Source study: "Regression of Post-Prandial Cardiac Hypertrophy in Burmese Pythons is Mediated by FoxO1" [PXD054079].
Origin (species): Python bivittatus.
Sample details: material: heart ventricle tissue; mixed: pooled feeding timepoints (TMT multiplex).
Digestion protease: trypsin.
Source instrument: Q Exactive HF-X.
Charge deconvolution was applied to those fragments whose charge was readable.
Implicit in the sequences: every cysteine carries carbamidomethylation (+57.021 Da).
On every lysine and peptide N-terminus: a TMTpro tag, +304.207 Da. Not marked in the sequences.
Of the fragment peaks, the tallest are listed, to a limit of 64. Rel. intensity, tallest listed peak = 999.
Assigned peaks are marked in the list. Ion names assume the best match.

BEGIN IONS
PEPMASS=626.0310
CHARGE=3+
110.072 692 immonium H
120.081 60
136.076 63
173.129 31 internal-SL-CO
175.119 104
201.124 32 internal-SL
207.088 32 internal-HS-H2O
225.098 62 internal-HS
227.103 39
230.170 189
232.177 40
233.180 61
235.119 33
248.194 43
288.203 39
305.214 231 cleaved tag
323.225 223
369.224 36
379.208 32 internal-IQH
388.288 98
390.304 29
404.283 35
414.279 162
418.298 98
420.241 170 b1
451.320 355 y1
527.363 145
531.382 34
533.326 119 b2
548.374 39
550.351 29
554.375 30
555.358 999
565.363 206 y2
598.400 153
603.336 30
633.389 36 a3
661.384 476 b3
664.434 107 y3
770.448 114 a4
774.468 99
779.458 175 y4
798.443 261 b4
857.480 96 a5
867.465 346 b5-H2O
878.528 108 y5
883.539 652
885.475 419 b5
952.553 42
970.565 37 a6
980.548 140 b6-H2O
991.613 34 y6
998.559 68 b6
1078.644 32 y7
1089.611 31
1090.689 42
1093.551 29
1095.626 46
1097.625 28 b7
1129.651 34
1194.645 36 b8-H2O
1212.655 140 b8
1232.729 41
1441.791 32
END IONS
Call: DIQHSLVDVNK (prob. 0.99)
Modifications: only the fixed ones
Molecular formula: C70[13C]14H140N18[15N]4O25
Theoretical neutral mass: 1875.0711 Da
Precursor mass error: +0.0 ppm
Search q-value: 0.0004